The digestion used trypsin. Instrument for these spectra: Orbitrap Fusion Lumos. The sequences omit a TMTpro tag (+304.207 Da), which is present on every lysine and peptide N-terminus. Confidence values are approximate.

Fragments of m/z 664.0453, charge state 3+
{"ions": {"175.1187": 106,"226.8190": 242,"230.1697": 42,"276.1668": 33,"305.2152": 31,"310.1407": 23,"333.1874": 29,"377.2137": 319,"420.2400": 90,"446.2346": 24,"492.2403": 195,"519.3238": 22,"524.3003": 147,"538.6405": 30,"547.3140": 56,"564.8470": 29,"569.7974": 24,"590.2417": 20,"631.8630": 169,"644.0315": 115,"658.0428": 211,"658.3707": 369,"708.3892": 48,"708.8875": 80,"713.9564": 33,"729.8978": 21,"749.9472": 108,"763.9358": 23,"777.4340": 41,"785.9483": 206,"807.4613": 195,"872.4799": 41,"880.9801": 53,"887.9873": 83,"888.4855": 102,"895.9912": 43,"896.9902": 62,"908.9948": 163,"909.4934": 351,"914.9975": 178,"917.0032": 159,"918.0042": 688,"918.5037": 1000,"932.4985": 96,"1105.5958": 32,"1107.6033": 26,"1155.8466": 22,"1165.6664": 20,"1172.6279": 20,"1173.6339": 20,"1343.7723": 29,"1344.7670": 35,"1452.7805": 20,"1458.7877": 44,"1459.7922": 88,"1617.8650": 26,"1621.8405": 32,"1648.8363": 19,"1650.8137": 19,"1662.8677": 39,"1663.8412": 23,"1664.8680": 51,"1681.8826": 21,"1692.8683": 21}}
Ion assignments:
- 175.1187: y1 +R
- 276.1668: y2 +T
- 377.2137: y3 +T
- 492.2403: y4 +D
- 569.7974: y9^2+
- 785.9483: y10^2+ +K
- 524.3003: y10^3+
- 420.2400: b1 +D
- 564.8470: b4^2+ +KYI
- 749.9472: b7^2+ +VRD
- 807.4613: b8^2+ +D
- 590.2417: y5-NH3
- 777.4340: y10-NH3^2+
- 658.0428: precursor-H2O^3+
- 658.3707: precursor-NH3^3+
- 305.2152: whole tag
Shortlist:
- DKYIVRDDTTR, 0.99
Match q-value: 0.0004